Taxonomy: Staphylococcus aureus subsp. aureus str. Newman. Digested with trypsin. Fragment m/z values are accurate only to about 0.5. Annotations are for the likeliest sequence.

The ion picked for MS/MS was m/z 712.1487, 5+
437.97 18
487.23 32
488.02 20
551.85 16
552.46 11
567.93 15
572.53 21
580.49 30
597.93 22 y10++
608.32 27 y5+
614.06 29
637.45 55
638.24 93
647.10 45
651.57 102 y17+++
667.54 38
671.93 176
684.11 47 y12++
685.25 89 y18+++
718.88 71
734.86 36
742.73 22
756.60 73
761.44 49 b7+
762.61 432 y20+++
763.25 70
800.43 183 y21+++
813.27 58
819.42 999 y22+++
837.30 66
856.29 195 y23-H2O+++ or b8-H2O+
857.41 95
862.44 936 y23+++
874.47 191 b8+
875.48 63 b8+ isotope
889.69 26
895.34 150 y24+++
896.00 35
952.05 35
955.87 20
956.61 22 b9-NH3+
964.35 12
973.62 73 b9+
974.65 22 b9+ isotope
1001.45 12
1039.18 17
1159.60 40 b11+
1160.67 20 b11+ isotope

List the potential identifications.
VLNDDFGLVEGLMTTIHAYTGDQNTQDAPHRK
ID confidence: 0.99
Alternatives: none

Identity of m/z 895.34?
It is y24+++ at m/z 895.34: the last 24 residues (VEGLMTTIHAYTGDQNTQDAPHRK), charge 3+.